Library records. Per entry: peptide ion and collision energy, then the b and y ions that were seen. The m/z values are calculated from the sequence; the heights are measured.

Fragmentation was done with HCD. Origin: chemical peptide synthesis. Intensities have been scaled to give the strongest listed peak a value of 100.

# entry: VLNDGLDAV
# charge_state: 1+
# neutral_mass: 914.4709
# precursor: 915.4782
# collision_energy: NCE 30
Ion m/z;norm. int.;label
213.16;100;b2+
327.20;52;b3+
442.23;73;b4+
499.25;96;b5+
612.34;32;b6+
703.33;27;y7+
727.36;69;b7+
798.40;30;b8+

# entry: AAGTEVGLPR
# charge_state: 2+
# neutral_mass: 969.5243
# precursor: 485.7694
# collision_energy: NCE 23
Ion m/z;norm. int.;label
143.08;38;b2+
175.12;2;y1+
200.10;12;b3+
272.17;36;y2+
301.15;19;b4+
335.70;4;y6++
385.26;10;y3+
386.22;7;y7++
414.73;15;y8++
430.19;14;b5+
442.28;100;y4+
450.25;13;y9++
529.26;16;b6+
541.35;66;y5+
586.28;4;b7+
670.39;57;y6+
699.37;7;b8+
771.44;14;y7+
828.46;82;y8+
899.49;4;y9+

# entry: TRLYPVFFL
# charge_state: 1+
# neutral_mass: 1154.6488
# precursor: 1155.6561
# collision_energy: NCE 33
Ion m/z;norm. int.;label
258.16;47;b2+
279.17;17;y2+
371.24;42;b3+
426.24;38;y3+
534.30;70;b4+
622.36;100;y5+
730.42;19;b6+
877.49;31;b7+
1024.56;30;b8+
1054.61;17;y8+

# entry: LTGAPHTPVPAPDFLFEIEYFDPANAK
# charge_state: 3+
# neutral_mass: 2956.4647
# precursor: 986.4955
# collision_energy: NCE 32
Ion m/z;norm. int.;label
147.11;5;y1+
215.14;7;b2+
218.15;6;y2+
332.19;10;y3+
500.28;100;y5+
577.31;4;b6+
615.31;27;y6+
678.36;9;b7+
701.36;17;b14++
757.90;7;b15++
762.38;21;y7+
874.48;34;b9+
895.96;7;b17++
925.44;27;y8+
1042.57;29;b11+
1054.48;29;y9+
1167.57;14;y10+
1254.65;11;b13+
1296.61;7;y11+
1401.72;8;b14+
1443.68;9;y12+
1514.80;7;b15+

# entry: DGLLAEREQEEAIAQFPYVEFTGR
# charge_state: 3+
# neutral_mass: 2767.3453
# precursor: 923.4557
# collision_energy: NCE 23
Ion m/z;norm. int.;label
232.14;2;y2+
286.14;4;b3+
333.19;2;y3+
470.26;2;b5+
480.26;4;y4+
484.75;24;y8++
558.28;16;y9++
571.28;2;b10++
609.30;7;y5+
622.31;7;y10++
635.80;24;b11++
657.83;7;y11++
671.32;80;b12++
708.37;4;y6+
714.37;4;y12++
727.86;42;b13++
763.38;36;b14++
827.41;20;b15++
871.43;4;y7+
900.94;51;b16++
968.48;100;y8+
1012.51;2;b9+
1115.55;31;y9+
1141.55;2;b10+
1185.57;2;y20++
1243.61;16;y10+
1270.59;2;b11+
1314.65;11;y11+
1341.63;11;b12+

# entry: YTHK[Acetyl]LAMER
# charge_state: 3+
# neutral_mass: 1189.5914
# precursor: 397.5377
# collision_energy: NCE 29
Ion m/z;norm. int.;label
175.12;48;y1+
218.10;1;y3++
286.64;8;b4++
304.16;29;y2+
343.19;2;b5++
402.18;17;b3+
435.20;83;y3+
463.75;34;y7++
506.24;100;y4+
514.27;25;y8++
572.28;28;b4+
619.32;46;y5+
685.37;8;b5+
756.40;4;b6+
789.43;57;y6+

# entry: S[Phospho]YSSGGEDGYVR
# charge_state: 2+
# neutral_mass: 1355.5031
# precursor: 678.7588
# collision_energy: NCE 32
Ion m/z;norm. int.;label
175.12;16;y1+
274.19;8;y2+
331.07;15;b2+
418.10;6;b3+
494.27;50;y4+
609.30;29;y5+
738.34;11;y6+
795.36;37;y7+
852.38;100;y8+
939.42;72;y9+
1026.45;49;y10+

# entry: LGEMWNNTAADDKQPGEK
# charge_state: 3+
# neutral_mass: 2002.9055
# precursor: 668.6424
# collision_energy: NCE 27
Ion m/z;norm. int.;label
147.11;32;y1+
171.11;29;b2+
300.16;38;b3+
430.23;41;y4+
431.20;12;b4+
529.76;9;y10++
580.28;9;y11++
637.30;15;y12++
694.33;47;y13++
787.37;74;y14++
801.41;9;y7+
852.89;47;y15++
916.44;9;y8+
917.41;15;y16++
945.92;100;y17++
946.41;47;b8+
987.47;9;y9+
1058.51;9;y10+
1159.56;9;y11+
1833.81;6;y16+